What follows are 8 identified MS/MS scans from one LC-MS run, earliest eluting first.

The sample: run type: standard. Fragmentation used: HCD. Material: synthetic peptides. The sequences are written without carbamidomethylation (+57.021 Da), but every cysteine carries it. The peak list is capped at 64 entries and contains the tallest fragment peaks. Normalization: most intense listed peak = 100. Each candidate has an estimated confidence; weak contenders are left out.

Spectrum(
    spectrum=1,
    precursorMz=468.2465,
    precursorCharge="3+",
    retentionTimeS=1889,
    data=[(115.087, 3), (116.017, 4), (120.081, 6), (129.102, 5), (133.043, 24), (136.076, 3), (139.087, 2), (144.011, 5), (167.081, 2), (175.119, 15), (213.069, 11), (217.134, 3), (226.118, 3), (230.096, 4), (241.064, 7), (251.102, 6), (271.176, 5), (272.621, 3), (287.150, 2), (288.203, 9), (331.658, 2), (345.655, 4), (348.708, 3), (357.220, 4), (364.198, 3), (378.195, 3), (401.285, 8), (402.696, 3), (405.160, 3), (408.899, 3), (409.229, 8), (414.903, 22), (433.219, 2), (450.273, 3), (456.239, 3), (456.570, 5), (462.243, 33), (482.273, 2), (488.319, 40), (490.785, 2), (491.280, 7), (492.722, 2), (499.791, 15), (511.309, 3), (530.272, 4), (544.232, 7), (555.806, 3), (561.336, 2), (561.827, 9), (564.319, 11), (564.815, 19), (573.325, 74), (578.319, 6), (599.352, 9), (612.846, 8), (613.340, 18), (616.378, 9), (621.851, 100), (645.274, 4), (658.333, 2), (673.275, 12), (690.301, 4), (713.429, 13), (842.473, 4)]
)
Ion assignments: [(175.12, "y1+ +R"), (288.20, "y2+ +L"), (401.29, "y3+ +I"), (488.32, "y4+ +S"), (616.38, "y5+ +Q"), (713.43, "y6+ +P"), (357.22, "y6++"), (842.47, "y7+ +E"), (499.79, "y8++ +R"), (573.33, "y9++ +F"), (621.85, "y10++ +P"), (414.90, "y10+++"), (405.16, "b3+ +CPF"), (690.30, "b5+ +RE"), (345.66, "b5++"), (271.18, "y2-NH3+"), (599.35, "y5-NH3+"), (348.71, "y6-NH3++"), (490.79, "y8-H2O++"), (491.28, "y8-NH3++"), (564.32, "y9-H2O++"), (564.82, "y9-NH3++"), (612.85, "y10-H2O++"), (613.34, "y10-NH3++"), (544.23, "b4-NH3+"), (272.62, "b4-NH3++"), (673.28, "b5-NH3+"), (492.72, "b8-H2O++"), (133.04, "a1+"), (230.10, "a2+"), (462.24, "prec-H2O+++"), (226.12, "internal PQ"), (433.22, "internal FRE"), (530.27, "internal PFRE"), (120.08, "imm. F")]
Putative IDs: {"CPFREPQSILR": 0.99}
Precursor mass error: -0.7 ppm
Backbone bonds with an ion: 10 of 10

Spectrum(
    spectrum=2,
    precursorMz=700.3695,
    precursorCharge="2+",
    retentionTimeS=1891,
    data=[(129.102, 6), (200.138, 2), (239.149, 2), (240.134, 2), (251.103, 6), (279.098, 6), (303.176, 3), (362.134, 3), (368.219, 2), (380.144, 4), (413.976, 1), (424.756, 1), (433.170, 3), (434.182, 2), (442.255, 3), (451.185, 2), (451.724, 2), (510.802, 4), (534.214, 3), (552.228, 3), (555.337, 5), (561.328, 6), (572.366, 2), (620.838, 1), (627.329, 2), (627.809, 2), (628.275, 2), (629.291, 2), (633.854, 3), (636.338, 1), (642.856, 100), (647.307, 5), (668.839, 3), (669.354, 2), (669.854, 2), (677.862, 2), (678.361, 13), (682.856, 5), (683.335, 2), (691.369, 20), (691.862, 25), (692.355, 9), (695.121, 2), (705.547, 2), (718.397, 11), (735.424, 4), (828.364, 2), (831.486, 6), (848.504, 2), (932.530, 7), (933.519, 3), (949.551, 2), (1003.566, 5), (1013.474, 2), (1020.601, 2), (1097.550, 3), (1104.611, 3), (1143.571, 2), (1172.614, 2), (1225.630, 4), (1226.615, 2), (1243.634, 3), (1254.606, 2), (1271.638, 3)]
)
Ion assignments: [(303.18, "y2+ +QR"), (572.37, "y4+ +LR"), (735.42, "y5+ +Y"), (368.22, "y5++"), (848.50, "y6+ +I"), (424.76, "y6++"), (949.55, "y7+ +T"), (1020.60, "y8+ +A"), (510.80, "y8++"), (561.33, "y9++ +T"), (642.86, "y10++ +Y"), (279.10, "b2+ +DY"), (380.14, "b3+ +T"), (451.19, "b4+ +A"), (552.23, "b5+ +T"), (828.36, "b7+ +IY"), (1097.55, "b9+ +LR"), (1225.63, "b10+ +Q"), (442.26, "y3-NH3+"), (555.34, "y4-NH3+"), (718.40, "y5-NH3+"), (831.49, "y6-NH3+"), (932.53, "y7-NH3+"), (1003.57, "y8-NH3+"), (1104.61, "y9-NH3+"), (633.85, "y10-H2O++"), (362.13, "b3-H2O+"), (433.17, "b4-H2O+"), (534.21, "b5-H2O+"), (647.31, "b6-H2O+"), (251.10, "a2+"), (691.37, "prec-H2O++"), (691.86, "prec-NH3++")]
Putative IDs: {"DYTATIYLRQR": 0.99}
Precursor mass error: -0.8 ppm
Backbone bonds with an ion: 9 of 10

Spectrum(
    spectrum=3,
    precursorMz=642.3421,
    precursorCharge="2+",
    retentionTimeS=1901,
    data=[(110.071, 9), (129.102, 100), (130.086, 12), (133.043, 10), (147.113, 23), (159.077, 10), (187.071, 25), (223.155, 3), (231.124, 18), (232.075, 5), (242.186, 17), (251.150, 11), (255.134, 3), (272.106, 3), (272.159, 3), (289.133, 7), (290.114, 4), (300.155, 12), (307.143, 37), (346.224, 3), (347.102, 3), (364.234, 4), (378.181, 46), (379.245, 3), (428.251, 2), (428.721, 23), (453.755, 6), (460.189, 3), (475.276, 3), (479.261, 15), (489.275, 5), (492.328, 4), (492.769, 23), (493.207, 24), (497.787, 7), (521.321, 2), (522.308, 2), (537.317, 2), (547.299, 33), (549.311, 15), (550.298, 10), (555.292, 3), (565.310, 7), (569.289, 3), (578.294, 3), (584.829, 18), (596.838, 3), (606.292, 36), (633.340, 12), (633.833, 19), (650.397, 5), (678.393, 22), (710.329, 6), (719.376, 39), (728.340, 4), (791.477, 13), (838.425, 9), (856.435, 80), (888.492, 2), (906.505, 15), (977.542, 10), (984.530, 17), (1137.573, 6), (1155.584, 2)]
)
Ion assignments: [(147.11, "y1+ +K"), (307.14, "y2+ +C"), (378.18, "y3+ +A"), (493.21, "y4+ +D"), (606.29, "y5+ +L"), (719.38, "y6+ +L"), (856.44, "y7+ +H"), (428.72, "y7++"), (984.53, "y8+ +K"), (492.77, "y8++"), (549.31, "y9++ +L"), (584.83, "y10++ +A"), (187.07, "b2+ +DA"), (300.16, "b3+ +L"), (428.25, "b4+ +K"), (565.31, "b5+ +H"), (678.39, "b6+ +L"), (791.48, "b7+ +L"), (906.51, "b8+ +D"), (453.76, "b8++"), (977.54, "b9+ +A"), (489.28, "b9++"), (1137.57, "b10+ +C"), (569.29, "b10++"), (129.10, "y1-H2O+"), (130.09, "y1-NH3+"), (289.13, "y2-H2O+"), (290.11, "y2-NH3+"), (838.43, "y7-H2O+"), (547.30, "b5-H2O+"), (888.49, "b8-H2O+"), (159.08, "a2+"), (272.16, "a3+"), (537.32, "a5+"), (650.40, "a6+"), (633.34, "prec-H2O++"), (633.83, "prec-NH3++"), (223.16, "internal HL-CO"), (232.08, "internal AC"), (242.19, "internal LK"), (251.15, "internal HL"), (347.10, "internal DAC"), (364.23, "internal HLL"), (379.25, "internal LKH"), (460.19, "internal LDAC"), (479.26, "internal HLLD"), (492.33, "internal LKHL"), (110.07, "imm. H"), (133.04, "imm. C(cam)")]
Putative IDs: {"DALKHLLDACK": 0.99}
Precursor mass error: -0.6 ppm
Backbone bonds with an ion: 10 of 10

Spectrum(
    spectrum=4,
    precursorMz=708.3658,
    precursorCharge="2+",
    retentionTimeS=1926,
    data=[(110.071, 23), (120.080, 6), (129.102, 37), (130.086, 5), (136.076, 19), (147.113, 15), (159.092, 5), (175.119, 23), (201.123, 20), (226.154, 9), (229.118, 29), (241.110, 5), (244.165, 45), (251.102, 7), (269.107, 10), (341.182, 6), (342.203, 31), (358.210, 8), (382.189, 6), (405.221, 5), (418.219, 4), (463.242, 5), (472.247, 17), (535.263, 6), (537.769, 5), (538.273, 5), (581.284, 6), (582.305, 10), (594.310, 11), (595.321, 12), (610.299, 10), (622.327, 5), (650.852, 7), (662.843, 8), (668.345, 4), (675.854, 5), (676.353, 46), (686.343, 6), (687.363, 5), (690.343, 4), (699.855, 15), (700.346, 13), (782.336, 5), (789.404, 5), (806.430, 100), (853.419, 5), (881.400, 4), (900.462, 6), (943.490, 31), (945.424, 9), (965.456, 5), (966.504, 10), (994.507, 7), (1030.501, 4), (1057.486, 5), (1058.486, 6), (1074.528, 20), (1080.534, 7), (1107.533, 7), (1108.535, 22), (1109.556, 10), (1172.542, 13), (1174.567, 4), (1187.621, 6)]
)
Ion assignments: [(175.12, "y1+ +R"), (418.22, "y3+ +WG"), (581.28, "y4+ +Y"), (806.43, "y6+ +PK"), (943.49, "y7+ +H"), (472.25, "y7++"), (1074.53, "y8+ +M"), (537.77, "y8++"), (1187.62, "y9+ +I"), (594.31, "y9++"), (650.85, "y10++ +I"), (229.12, "b2+ +DI"), (342.20, "b3+ +I"), (610.30, "b5+ +MH"), (789.40, "y6-NH3+"), (201.12, "a2+"), (582.31, "a5+"), (699.86, "prec-NH3++"), (226.15, "internal PK"), (241.11, "internal MH-CO"), (269.11, "internal MH"), (382.19, "internal IMH"), (535.26, "internal KYWG"), (110.07, "imm. H"), (136.08, "imm. Y"), (159.09, "imm. W"), (538.27, "y8++ isotope")]
Putative IDs: {"DIIMHPKYWGR": 0.99}
Precursor mass error: -0.7 ppm
Backbone bonds with an ion: 8 of 10

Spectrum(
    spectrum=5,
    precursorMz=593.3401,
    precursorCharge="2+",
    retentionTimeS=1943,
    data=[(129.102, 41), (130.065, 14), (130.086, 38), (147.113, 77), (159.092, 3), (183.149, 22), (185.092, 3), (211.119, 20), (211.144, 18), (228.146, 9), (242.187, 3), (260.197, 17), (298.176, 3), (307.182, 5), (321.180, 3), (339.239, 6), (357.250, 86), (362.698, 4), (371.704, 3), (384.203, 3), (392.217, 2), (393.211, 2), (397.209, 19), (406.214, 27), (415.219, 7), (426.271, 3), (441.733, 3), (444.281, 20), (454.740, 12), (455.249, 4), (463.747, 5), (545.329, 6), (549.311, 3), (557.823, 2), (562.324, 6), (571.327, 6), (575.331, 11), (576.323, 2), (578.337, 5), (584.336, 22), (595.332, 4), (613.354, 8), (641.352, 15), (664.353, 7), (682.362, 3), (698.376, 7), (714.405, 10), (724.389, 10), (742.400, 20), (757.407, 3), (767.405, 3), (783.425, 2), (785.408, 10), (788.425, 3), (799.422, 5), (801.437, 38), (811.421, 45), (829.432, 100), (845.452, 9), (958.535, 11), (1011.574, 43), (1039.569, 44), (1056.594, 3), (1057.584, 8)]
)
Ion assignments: [(147.11, "y1+ +K"), (260.20, "y2+ +L"), (357.25, "y3+ +P"), (444.28, "y4+ +S"), (545.33, "y5+ +T"), (788.43, "y7+ +GW"), (845.45, "y8+ +G"), (958.54, "y9+ +L"), (557.82, "y10++ +R"), (228.15, "b2+ +AR"), (641.35, "b6+"), (321.18, "b6++"), (742.40, "b7+ +T"), (371.70, "b7++"), (829.43, "b8+ +S"), (415.22, "b8++"), (463.75, "b9++ +P"), (1039.57, "b10+ +L"), (129.10, "y1-H2O+"), (130.09, "y1-NH3+"), (242.19, "y2-H2O+"), (339.24, "y3-H2O+"), (426.27, "y4-H2O+"), (549.31, "y10-NH3++"), (211.12, "b2-NH3+"), (724.39, "b7-H2O+"), (362.70, "b7-H2O++"), (811.42, "b8-H2O+"), (406.21, "b8-H2O++"), (454.74, "b9-H2O++"), (613.35, "a6+"), (714.41, "a7+"), (801.44, "a8+"), (1011.57, "a10+"), (584.34, "prec-H2O++"), (183.15, "internal PL-CO"), (185.09, "internal SP"), (211.14, "internal PL"), (298.18, "internal SPL"), (159.09, "imm. W")]
Putative IDs: {"ARLGGWTSPLK": 0.99}
Precursor mass error: -0.8 ppm
Backbone bonds with an ion: 9 of 10

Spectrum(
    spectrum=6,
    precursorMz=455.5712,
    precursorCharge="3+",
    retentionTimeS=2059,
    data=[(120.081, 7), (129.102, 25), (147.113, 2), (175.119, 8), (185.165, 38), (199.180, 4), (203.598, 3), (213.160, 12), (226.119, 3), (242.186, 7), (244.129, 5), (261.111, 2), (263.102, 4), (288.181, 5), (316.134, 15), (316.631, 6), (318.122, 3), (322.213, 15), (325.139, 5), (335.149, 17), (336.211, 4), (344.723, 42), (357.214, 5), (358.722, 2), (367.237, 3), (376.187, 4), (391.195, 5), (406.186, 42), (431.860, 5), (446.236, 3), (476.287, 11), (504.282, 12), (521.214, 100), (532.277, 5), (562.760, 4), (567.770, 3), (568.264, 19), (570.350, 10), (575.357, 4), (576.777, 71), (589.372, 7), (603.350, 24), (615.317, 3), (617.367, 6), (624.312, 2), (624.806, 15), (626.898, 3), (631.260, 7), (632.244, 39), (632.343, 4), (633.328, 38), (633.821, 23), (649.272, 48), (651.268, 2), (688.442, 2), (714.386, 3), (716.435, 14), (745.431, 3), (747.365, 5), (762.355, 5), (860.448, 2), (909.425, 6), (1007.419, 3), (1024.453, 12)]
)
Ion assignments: [(175.12, "y1+ +R"), (335.15, "y2+ +C"), (406.19, "y3+ +A"), (203.60, "y3++"), (521.21, "y4+ +D"), (261.11, "y4++"), (649.27, "y5+ +Q"), (325.14, "y5++"), (762.36, "y6+ +L"), (909.43, "y7+ +F"), (1024.45, "y8+ +D"), (576.78, "y9++ +K"), (213.16, "b2+ +VL"), (603.35, "b5+ +KDF"), (716.44, "b6+ +L"), (358.72, "b6++"), (318.12, "y2-NH3+"), (631.26, "y5-H2O+"), (632.24, "y5-NH3+"), (316.13, "y5-H2O++"), (1007.42, "y8-NH3+"), (567.77, "y9-H2O++"), (568.26, "y9-NH3++"), (624.31, "y10-H2O++"), (624.81, "y10-NH3++"), (185.17, "a2+"), (575.36, "a5+"), (688.44, "a6+"), (242.19, "internal LK"), (244.13, "internal KD"), (263.10, "internal DF"), (357.21, "internal LKD"), (376.19, "internal DFL"), (391.20, "internal KDF"), (504.28, "internal LKDF"), (120.08, "imm. F")]
Putative IDs: {"VLKDFLQDACR": 0.99}
Precursor mass error: -0.0 ppm
Backbone bonds with an ion: 9 of 10

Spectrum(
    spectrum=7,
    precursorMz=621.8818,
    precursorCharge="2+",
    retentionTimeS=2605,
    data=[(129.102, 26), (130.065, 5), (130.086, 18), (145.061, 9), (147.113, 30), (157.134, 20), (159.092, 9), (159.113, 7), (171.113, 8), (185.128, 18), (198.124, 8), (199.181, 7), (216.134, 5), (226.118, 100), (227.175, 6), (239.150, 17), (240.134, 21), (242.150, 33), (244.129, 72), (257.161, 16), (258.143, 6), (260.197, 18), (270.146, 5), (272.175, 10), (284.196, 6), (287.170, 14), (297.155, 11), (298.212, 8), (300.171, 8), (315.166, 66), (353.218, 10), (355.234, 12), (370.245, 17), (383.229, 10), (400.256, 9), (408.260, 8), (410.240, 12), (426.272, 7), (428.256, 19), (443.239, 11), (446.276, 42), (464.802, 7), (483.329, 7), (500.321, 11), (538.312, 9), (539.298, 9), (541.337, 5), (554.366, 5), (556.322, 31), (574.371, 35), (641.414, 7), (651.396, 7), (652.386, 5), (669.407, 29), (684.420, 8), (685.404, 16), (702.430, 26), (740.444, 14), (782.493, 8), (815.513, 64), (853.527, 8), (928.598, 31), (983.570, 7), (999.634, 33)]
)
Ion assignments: [(147.11, "y1+ +K"), (260.20, "y2+ +L"), (446.28, "y3+ +W"), (574.37, "y4+ +K"), (702.43, "y5+ +Q"), (815.51, "y6+ +L"), (408.26, "y6++"), (928.60, "y7+ +I"), (464.80, "y7++"), (999.63, "y8+ +A"), (500.32, "y8++"), (145.06, "b2+ +GS"), (244.13, "b3+ +V"), (315.17, "b4+ +A"), (541.34, "b6+ +IL"), (983.57, "b9+ +QKW"), (129.10, "y1-H2O+"), (130.09, "y1-NH3+"), (685.40, "y5-NH3+"), (226.12, "b3-H2O+"), (297.16, "b4-H2O+"), (410.24, "b5-H2O+"), (216.13, "a3+"), (287.17, "a4+"), (157.13, "internal AI-CO"), (171.11, "internal VA"), (185.13, "internal AI"), (199.18, "internal IL-CO"), (227.18, "internal IL"), (240.13, "internal SVA-H2O"), (242.15, "internal LQ"), (257.16, "internal QK"), (258.14, "internal SVA"), (272.18, "internal WL-CO"), (284.20, "internal VAI"), (298.21, "internal AIL"), (300.17, "internal WL"), (355.23, "internal ILQ"), (370.25, "internal LQK"), (426.27, "internal AILQ"), (443.24, "internal QKW"), (483.33, "internal ILQK"), (556.32, "internal LQKW"), (159.09, "imm. W")]
Putative IDs: {"GSVAILQKWLK": 0.99}
Precursor mass error: -0.4 ppm
Backbone bonds with an ion: 9 of 10

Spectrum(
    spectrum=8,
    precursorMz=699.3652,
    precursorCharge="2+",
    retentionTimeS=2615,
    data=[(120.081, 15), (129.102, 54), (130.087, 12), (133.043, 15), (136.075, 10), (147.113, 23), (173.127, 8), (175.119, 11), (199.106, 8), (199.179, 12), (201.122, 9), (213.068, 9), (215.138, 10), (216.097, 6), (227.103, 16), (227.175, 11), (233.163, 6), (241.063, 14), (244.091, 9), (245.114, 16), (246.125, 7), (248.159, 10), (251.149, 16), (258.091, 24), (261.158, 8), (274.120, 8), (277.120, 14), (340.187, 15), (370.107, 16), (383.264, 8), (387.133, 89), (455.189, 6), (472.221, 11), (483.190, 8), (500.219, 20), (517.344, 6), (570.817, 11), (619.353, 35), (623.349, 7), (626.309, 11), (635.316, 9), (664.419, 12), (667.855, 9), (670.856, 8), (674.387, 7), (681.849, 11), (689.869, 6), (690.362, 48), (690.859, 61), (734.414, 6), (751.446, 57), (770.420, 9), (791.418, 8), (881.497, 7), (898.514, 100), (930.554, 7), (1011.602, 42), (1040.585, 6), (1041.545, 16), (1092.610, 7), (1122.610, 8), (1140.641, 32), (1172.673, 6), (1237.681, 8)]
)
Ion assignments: [(147.11, "y1+ +K"), (248.16, "y2+ +T"), (517.34, "y4+ +RL"), (664.42, "y5+ +F"), (751.45, "y6+ +S"), (898.51, "y7+ +F"), (1011.60, "y8+ +L"), (1140.64, "y9+ +E"), (570.82, "y9++"), (1237.68, "y10+ +P"), (619.35, "y10++"), (258.09, "b2+ +CP"), (387.13, "b3+ +E"), (500.22, "b4+ +L"), (626.31, "b10++"), (129.10, "y1-H2O+"), (130.09, "y1-NH3+"), (734.41, "y6-NH3+"), (881.50, "y7-NH3+"), (1122.61, "y9-H2O+"), (133.04, "a1+"), (472.22, "a4+"), (690.36, "prec-H2O++"), (690.86, "prec-NH3++"), (199.11, "internal PE-CO"), (215.14, "internal LT"), (227.10, "internal PE"), (233.16, "internal LF-CO"), (261.16, "internal LF"), (340.19, "internal PEL"), (120.08, "imm. F")]
Putative IDs: {"CPELFSFRLTK": 0.99}
Precursor mass error: -1.0 ppm
Backbone bonds with an ion: 9 of 10